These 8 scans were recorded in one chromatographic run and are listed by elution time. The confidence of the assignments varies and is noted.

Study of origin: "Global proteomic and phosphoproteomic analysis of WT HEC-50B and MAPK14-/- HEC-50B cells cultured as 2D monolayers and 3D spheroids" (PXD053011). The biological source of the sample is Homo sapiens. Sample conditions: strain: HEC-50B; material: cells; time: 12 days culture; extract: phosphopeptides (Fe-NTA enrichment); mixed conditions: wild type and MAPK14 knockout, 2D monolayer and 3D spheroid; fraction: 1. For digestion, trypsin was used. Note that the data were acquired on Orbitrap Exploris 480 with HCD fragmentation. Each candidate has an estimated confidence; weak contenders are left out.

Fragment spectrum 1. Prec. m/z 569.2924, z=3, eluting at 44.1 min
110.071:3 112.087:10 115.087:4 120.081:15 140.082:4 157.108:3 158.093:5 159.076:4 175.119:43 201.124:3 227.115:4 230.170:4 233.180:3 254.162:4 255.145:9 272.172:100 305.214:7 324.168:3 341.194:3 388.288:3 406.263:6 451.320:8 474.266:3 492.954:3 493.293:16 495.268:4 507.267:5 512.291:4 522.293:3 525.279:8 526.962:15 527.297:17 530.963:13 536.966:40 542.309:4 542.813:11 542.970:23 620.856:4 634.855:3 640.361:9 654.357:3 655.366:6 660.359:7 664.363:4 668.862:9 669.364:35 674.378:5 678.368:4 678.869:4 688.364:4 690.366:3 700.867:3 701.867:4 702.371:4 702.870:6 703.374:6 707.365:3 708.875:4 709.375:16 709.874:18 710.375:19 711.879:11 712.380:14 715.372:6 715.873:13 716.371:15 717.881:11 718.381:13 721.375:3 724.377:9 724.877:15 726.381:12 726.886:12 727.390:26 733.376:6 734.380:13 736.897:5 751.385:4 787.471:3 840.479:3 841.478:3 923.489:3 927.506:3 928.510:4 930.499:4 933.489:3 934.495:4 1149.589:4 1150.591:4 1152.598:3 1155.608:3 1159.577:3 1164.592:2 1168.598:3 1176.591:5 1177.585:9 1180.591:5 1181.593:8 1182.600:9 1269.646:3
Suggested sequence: (tmtpro)-TSFSLSRPSS(ph)PR (prob. 98%)
Chemical formula: C64[13C]7H118N19[15N]2O25P | Cleavages seen: 9 of 11 | Taxon: Homo sapiens | Neutral mass: 1704.855 Da
Marked peaks: [(272.17, "y2"), (175.12, "y1"), (727.39, "b4"), (493.29, "b2"), (120.08, "F immonium"), (112.09, "R-NH3 immonium"), (640.36, "b3"), (668.86, "b10-H3PO4 2+"), (255.15, "y2-NH3"), (525.28, "y5-H3PO4"), (305.21, "whole tag"), (406.26, "b1"), (158.09, "y1-NH3"), (254.16, "y2-H2O"), (542.31, "b7 2+"), (928.51, "b6 M+1"), (927.51, "b6"), (840.48, "b5"), (341.19, "y3-H3PO4"), (157.11, "y1-H2O")]

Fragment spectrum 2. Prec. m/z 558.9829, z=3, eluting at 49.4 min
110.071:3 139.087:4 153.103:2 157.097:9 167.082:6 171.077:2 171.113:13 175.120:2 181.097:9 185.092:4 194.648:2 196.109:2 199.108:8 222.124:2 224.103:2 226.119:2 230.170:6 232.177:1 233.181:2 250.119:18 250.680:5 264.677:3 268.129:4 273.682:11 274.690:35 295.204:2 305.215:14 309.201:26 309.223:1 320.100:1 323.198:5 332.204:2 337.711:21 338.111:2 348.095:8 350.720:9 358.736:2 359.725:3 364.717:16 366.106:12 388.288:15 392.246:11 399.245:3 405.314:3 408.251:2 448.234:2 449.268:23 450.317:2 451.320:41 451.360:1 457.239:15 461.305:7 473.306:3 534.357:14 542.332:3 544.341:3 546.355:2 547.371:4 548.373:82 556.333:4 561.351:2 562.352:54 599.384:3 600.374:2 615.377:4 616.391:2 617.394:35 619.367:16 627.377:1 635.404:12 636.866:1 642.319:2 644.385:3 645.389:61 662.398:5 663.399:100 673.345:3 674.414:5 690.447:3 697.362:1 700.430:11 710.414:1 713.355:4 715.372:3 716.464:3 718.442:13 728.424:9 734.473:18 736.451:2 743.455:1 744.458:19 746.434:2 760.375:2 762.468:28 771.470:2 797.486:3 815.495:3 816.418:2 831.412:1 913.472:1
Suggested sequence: (tmtpro)-SGLTVPTS(ph)PK(tmtpro) (prob. 99%)
Chemical formula: C59[13C]14H126N13[15N]4O24P | Cleavages seen: 9 of 9 | Taxon: Homo sapiens | Neutral mass: 1673.927 Da
Marked peaks: [(663.40, "b4"), (548.37, "y2"), (645.39, "b4-H2O"), (562.35, "b3"), (451.32, "y1"), (274.69, "y2 2+"), (617.39, "y3-H3PO4"), (762.47, "b5"), (309.20, "y3-H3PO4 2+"), (449.27, "b2"), (744.46, "b5-H2O"), (734.47, "a5"), (457.24, "y5 2+"), (534.36, "a3"), (305.22, "whole tag"), (718.44, "y4-H3PO4"), (171.11, "internal GL"), (366.11, "internal PTS(ph)"), (635.40, "a4"), (392.25, "b1"), (181.10, "internal PT-H2O"), (348.10, "internal PTS(ph)-H2O"), (199.11, "internal PT"), (544.34, "b3-H2O"), (715.37, "y3"), (815.50, "y5-H3PO4"), (359.73, "y4-H3PO4 2+"), (408.25, "y5-H3PO4 2+"), (448.23, "y5-H2O 2+"), (816.42, "y4"), (697.36, "y3-H2O"), (913.47, "y5")]

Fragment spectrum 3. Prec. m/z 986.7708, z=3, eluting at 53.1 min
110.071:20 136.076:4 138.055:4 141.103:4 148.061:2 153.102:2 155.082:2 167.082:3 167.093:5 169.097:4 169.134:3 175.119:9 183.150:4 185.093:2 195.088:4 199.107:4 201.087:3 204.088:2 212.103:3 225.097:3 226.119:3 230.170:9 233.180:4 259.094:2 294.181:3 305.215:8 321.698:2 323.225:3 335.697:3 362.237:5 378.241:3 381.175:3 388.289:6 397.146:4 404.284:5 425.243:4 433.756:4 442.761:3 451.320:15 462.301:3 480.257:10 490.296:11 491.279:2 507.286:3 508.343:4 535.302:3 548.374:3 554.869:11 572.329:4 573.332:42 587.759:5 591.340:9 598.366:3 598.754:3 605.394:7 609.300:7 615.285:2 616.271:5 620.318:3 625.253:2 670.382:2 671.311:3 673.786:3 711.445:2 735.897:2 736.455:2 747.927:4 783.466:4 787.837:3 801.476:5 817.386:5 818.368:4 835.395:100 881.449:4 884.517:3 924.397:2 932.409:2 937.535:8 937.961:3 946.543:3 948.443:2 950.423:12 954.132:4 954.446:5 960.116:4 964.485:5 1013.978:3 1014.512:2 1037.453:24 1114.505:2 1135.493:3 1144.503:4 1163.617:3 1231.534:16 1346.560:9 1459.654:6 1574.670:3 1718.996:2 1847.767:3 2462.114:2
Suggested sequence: (tmtpro)-GQT(ph)PLTEGSEDLDGHSDPEESFAR (prob. 99%)
Chemical formula: C114[13C]7H186N31[15N]2O51P | Cleavages seen: 16 of 23 | Taxon: Homo sapiens | Neutral mass: 2957.291 Da
Marked peaks: [(835.40, "y7"), (573.33, "b3-H3PO4"), (1037.45, "y9"), (110.07, "H immonium"), (1231.53, "y11"), (950.42, "y8"), (490.30, "b2"), (480.26, "y4"), (175.12, "y1"), (1346.56, "y12"), (305.22, "whole tag"), (609.30, "y5"), (1459.65, "y13"), (587.76, "y10 2+"), (362.24, "b1"), (964.49, "b6-H2O"), (167.09, "internal GH-CO"), (616.27, "y11 2+"), (817.39, "y7-H2O"), (195.09, "internal GH"), (1144.50, "y21 2+"), (783.47, "b5-H3PO4"), (881.45, "b5"), (397.15, "internal DGHS"), (818.37, "y7-NH3"), (1135.49, "y21-H2O 2+"), (462.30, "a2"), (673.79, "y12 2+"), (884.52, "b6-H3PO4"), (787.84, "y14 2+"), (671.31, "b3"), (225.10, "internal HS"), (1574.67, "y14"), (1847.77, "y17"), (932.41, "y8-H2O"), (259.09, "internal EE"), (670.38, "b4-H3PO4"), (924.40, "y17 2+")]

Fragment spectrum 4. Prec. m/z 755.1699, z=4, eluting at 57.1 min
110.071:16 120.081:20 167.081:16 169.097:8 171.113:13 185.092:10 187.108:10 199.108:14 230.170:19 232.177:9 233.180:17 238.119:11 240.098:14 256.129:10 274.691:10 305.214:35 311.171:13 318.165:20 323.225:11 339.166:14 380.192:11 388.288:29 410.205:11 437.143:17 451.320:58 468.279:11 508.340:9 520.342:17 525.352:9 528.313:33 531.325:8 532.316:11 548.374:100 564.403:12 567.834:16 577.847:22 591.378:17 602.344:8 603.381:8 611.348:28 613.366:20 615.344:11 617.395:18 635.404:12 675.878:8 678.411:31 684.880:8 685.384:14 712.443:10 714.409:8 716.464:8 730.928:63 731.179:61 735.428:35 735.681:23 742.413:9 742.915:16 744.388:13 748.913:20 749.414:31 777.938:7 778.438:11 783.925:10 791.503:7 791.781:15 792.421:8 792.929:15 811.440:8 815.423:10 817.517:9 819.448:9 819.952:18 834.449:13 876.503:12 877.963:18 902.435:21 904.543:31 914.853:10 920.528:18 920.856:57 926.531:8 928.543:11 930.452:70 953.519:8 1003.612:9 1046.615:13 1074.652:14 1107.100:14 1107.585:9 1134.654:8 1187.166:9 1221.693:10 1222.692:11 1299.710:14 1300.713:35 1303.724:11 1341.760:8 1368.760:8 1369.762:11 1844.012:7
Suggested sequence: (tmtpro)-SRPFTVAASFQSTSVK(tmtpro)S(ph)PK(tmtpro) (prob. 90%); alternatively (tmtpro)-SRPFTVAASFQSTS(ph)VK(tmtpro)SPK(tmtpro) (prob. 5%)
Chemical formula: C114[13C]21H221N28[15N]6O40P | Cleavages seen: 8 of 18 | Taxon: Homo sapiens | Neutral mass: 3016.650 Da
Marked peaks for the leading candidate: [(548.37, "y2"), (451.32, "y1"), (305.21, "whole tag"), (749.41, "b11 2+ M+1"), (611.35, "b9 2+"), (120.08, "F immonium"), (748.91, "b11 2+"), (877.96, "b14-NH3 2+"), (567.83, "b8 2+"), (834.45, "b13-NH3 2+"), (532.32, "b7 2+"), (1369.76, "b10 M+1"), (1222.69, "b9 M+1"), (783.93, "b12-NH3 2+"), (1221.69, "b9"), (712.44, "y8-H3PO4 2+"), (274.69, "y2 2+"), (525.35, "y4-H3PO4 2+"), (675.88, "b10-H2O 2+"), (684.88, "b10 2+"), (531.33, "b2-NH3"), (602.34, "b9-H2O 2+"), (1368.76, "b10"), (792.42, "b12 2+"), (1134.65, "b8")]

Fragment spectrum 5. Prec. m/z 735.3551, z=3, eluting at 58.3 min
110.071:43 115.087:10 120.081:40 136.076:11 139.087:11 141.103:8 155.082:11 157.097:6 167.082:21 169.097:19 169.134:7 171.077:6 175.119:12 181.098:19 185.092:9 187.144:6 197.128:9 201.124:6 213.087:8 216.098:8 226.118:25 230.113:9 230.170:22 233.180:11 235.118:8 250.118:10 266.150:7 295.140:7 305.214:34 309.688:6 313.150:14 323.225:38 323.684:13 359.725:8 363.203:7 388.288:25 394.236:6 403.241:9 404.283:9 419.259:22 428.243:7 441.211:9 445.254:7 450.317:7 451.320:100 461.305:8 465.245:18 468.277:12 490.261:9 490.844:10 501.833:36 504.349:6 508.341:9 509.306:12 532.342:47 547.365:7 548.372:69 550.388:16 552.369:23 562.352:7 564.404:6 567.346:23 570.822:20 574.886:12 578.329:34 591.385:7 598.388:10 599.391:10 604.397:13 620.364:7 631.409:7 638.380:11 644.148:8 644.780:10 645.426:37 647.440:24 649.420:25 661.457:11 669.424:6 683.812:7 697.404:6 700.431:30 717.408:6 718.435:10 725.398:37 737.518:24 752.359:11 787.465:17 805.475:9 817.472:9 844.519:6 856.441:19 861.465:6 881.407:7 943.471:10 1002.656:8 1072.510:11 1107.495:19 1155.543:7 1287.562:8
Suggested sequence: (tmtpro)-C(cam)IFMSETQSS(ph)PTK(tmtpro) (prob. 90%)
Chemical formula: C79[13C]14H153N18[15N]4O32PS2 | Cleavages seen: 9 of 12 | Taxon: Homo sapiens | Neutral mass: 2203.043 Da
Marked peaks: [(451.32, "y1"), (120.08, "F immonium"), (725.40, "b3"), (305.21, "whole tag"), (578.33, "b2"), (649.42, "y3"), (552.37, "y2"), (856.44, "b4"), (465.25, "b1"), (1072.51, "b6"), (718.44, "y4-H3PO4"), (943.47, "b5"), (403.24, "y5-H3PO4 2+"), (805.48, "y5-H3PO4"), (359.73, "y4-H3PO4 2+"), (1155.54, "b7-H2O"), (631.41, "y3-H2O"), (697.40, "a3")]

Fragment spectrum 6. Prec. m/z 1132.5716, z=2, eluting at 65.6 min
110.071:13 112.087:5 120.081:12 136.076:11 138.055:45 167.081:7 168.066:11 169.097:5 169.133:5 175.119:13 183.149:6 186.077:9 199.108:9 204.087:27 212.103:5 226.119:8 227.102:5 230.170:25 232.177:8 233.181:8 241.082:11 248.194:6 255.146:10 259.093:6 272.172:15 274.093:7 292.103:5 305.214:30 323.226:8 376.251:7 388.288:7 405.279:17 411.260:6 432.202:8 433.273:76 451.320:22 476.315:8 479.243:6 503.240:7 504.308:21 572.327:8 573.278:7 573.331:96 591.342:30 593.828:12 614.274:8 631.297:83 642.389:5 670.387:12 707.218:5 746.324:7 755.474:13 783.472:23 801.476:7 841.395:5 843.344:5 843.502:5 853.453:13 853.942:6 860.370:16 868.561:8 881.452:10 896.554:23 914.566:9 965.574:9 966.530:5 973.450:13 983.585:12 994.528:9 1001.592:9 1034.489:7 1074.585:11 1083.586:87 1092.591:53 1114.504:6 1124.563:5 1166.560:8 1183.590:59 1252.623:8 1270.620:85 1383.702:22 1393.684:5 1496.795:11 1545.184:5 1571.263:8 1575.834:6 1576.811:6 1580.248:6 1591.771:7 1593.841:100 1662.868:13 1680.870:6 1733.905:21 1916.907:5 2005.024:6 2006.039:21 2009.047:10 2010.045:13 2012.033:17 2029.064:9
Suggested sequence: (tmtpro)-QAS(ph)PLISPLLNDQAC(cam)PR (prob. 99%)
Chemical formula: C88[13C]7H160N25[15N]2O32PS | Cleavages seen: 15 of 16 | Taxon: Homo sapiens | Neutral mass: 2263.129 Da
Marked peaks: [(1593.84, "y14"), (573.33, "b3-H3PO4"), (1083.59, "precursor-H3PO4 2+"), (1270.62, "y11"), (631.30, "y5"), (433.27, "b1"), (1183.59, "y10"), (305.21, "whole tag"), (896.55, "b6-H3PO4"), (783.47, "b5-H3PO4"), (1383.70, "y12"), (1733.91, "y16-H3PO4"), (504.31, "b2"), (405.28, "a1"), (860.37, "y7"), (272.17, "y2"), (1662.87, "y15-H3PO4"), (973.45, "y8"), (853.45, "a5"), (175.12, "y1"), (983.59, "b7-H3PO4"), (670.39, "b4-H3PO4"), (1496.80, "y13"), (881.45, "b5"), (255.15, "y2-NH3"), (994.53, "b6"), (1166.56, "y10-NH3"), (476.32, "a2"), (432.20, "y3"), (614.27, "y5-NH3"), (746.32, "y6"), (503.24, "y4"), (1575.83, "y14-H2O"), (1576.81, "y14-NH3"), (411.26, "internal PLIS"), (112.09, "R-NH3 immonium"), (843.34, "y7-NH3"), (966.53, "a6")]

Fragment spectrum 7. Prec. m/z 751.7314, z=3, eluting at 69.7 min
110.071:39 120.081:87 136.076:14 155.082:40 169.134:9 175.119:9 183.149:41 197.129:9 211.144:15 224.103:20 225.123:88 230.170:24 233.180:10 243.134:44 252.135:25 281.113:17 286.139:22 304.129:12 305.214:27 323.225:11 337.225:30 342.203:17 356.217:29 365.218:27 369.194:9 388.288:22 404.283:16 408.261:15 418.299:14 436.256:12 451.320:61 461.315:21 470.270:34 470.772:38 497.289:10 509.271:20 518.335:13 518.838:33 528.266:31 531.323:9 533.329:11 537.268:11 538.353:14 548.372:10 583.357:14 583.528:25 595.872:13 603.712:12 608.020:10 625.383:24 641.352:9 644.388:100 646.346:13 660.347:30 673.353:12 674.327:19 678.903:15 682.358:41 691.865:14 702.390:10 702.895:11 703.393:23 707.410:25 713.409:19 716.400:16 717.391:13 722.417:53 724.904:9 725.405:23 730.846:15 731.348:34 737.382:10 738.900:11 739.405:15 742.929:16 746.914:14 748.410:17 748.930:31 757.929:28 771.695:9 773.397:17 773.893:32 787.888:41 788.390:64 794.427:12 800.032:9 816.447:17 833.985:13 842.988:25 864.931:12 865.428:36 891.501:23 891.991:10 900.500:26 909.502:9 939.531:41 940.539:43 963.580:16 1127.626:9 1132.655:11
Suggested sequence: (ac)-SLLDGLASS(ph)PRAPLQSSK(tmtpro) (prob. 95%)
Chemical formula: C88[13C]7H163N24[15N]2O34P | Cleavages seen: 9 of 17 | Taxon: Homo sapiens | Neutral mass: 2252.172 Da
Marked peaks: [(644.39, "y9 2+"), (225.12, "b2-H2O"), (451.32, "y1"), (722.42, "y11-H3PO4 2+"), (243.13, "b2"), (528.27, "b5"), (356.22, "b3"), (757.93, "y12-H3PO4 2+"), (305.21, "whole tag"), (900.50, "y15-H3PO4 2+"), (842.99, "y14-H3PO4 2+"), (625.38, "y3"), (286.14, "internal LDG"), (342.20, "internal LLD"), (963.58, "y6"), (678.90, "y10-H3PO4 2+"), (538.35, "y2"), (641.35, "b6")]

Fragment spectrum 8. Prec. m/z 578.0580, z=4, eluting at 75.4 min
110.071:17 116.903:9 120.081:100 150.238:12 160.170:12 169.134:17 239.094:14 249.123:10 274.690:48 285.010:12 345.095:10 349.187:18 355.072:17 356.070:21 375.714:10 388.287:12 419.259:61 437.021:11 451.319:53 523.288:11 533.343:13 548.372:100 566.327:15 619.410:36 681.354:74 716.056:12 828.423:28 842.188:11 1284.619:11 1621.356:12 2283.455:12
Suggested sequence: (tmtpro)-NFDFEGSLS(ph)PVIAPK(tmtpro) (prob. 70%); alternatively (tmtpro)-NFDFEGS(ph)LSPVIAPK(tmtpro) (prob. 25%)
Taxon: Homo sapiens | Neutral mass: 2308.203 Da
Marked peaks for the leading candidate: [(548.37, "y2"), (120.08, "F immonium"), (681.35, "b3"), (419.26, "b1"), (451.32, "y1"), (274.69, "y2 2+"), (619.41, "y3"), (828.42, "b4"), (566.33, "b2")]